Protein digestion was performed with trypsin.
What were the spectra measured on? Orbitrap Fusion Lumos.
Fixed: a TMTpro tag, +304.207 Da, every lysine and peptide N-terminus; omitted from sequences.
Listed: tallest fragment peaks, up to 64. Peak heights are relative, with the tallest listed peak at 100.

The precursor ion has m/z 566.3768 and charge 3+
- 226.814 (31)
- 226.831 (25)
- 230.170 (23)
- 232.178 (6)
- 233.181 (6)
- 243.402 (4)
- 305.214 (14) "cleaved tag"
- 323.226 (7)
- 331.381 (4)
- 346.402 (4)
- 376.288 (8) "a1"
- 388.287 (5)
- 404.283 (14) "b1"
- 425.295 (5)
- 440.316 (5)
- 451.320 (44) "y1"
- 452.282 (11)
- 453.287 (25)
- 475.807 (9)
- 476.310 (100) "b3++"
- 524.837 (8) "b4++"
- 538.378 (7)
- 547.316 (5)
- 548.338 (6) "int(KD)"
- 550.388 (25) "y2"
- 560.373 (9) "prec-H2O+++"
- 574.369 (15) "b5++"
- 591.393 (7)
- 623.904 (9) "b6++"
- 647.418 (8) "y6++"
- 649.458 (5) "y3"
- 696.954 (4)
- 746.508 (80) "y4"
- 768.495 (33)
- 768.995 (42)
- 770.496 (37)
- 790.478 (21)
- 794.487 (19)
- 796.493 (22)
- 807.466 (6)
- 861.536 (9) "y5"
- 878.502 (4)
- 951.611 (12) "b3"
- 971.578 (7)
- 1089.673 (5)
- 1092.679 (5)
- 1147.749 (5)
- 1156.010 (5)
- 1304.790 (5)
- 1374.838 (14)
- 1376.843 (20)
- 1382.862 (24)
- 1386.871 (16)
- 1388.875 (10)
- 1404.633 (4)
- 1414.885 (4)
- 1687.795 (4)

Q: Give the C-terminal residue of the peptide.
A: K (lysine).

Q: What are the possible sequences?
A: VKDPVVK [firm]

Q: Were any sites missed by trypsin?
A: After K2; 1 in total.

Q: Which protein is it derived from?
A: Putative murein hydrolase (Bd3457, Q6MHT2), residues 170 to 176.